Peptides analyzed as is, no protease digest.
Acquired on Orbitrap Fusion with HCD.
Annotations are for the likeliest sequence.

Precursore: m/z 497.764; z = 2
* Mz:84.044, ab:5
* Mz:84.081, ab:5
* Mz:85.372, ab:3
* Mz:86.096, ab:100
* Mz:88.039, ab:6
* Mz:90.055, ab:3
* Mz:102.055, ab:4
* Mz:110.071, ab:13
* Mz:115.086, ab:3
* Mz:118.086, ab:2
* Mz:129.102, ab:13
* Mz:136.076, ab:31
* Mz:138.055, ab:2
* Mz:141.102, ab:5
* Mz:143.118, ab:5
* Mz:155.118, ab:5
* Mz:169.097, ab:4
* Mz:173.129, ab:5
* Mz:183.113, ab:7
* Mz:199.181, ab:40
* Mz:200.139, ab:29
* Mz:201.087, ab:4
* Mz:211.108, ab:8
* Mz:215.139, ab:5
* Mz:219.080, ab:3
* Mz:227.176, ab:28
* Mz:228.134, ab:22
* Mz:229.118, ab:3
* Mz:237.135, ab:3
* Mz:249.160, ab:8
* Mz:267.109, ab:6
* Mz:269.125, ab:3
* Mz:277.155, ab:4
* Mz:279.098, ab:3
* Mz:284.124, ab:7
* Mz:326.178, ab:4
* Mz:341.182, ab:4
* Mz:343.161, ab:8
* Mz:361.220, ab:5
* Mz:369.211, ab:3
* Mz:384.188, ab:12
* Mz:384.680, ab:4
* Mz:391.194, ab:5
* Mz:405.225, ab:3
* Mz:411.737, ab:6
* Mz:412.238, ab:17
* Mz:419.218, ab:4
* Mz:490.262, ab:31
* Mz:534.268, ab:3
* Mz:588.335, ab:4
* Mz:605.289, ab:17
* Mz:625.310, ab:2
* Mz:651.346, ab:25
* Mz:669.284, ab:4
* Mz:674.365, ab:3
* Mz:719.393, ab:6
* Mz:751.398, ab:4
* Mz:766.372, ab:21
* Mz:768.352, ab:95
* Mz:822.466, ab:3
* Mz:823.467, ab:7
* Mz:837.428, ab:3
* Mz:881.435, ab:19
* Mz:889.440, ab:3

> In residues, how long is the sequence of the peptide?
The peptide is 8 residues long.

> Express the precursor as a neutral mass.
993.513 Da, from (m/z − 1.00728) × 2.

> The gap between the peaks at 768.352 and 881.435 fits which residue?
Between the peaks lies a gap of 113.083, matching leucine or isoleucine (L/I), for which the residue mass is 113.084.

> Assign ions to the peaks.
84.044: Imm-E-H2O; 86.096: Imm-L/I; 88.039: Imm-D; 102.055: Imm-E; 118.086: y1; 136.076: Imm-Y; 199.181: a2; 227.176: b2; 249.160: int. LY-CO; 277.155: int. LY; 279.098: int. YD; 361.220: y3; 384.680: y6²⁺; 490.262: y4; 605.289: y5; 768.352: y6; 881.435: y7

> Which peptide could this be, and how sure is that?
ILYDERSV
Probability: 99%
Also possible: none found
Probable second peptide in the scan: NLDPAVHEV, charge 2, m/z 497.25; its peaks: 228.134: b2; 343.161: b3; 384.188: y3; 651.346: y6; 766.372: y7